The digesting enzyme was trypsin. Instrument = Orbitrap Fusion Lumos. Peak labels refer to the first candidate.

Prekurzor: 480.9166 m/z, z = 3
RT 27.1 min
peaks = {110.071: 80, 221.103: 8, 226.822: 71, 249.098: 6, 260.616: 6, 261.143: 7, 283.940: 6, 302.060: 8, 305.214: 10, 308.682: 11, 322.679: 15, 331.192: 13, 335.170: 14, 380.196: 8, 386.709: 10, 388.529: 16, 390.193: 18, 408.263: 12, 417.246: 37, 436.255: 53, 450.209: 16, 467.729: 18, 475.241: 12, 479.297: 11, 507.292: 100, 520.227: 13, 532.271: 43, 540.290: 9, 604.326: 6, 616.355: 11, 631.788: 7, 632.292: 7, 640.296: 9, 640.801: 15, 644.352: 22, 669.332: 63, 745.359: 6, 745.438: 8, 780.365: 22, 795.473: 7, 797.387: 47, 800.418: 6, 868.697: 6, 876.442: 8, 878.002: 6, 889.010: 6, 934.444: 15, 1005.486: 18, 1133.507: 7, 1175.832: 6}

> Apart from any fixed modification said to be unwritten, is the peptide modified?
Yes, the peptide has a TMTpro tag on the N-terminus.

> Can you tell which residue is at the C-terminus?
E, that is, glutamate.

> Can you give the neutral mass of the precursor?
The value is 1439.728 Da, the product of (m/z − 1.00728) and 3.

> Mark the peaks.
110.071 -> H immonium, 261.143 -> y2, 305.214 -> intact tag, 322.679 -> b3++, 335.170 -> y5++, 386.709 -> b4++, 390.193 -> y6-H2O++, 408.263 -> a1, 417.246 -> y3, 436.255 -> b1, 467.729 -> y7++, 475.241 -> precursor-NH3+++, 479.297 -> a2, 507.292 -> b2, 532.271 -> y4, 616.355 -> a3, 644.352 -> b3, 669.332 -> y5, 780.365 -> y6-NH3, 797.387 -> y6, 934.444 -> y7, 1005.486 -> y8

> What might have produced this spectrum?
[+304.2071]-MAHQHDRLE 0.99

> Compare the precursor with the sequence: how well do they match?
theoretical_mz=480.9161; error=+1.1 ppm.

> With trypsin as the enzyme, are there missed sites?
Yes, 1; the enzyme did not cut after R7.

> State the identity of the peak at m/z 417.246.
The peak at m/z 417.246 is y3: the last 3 residues (RLE), charge 1+.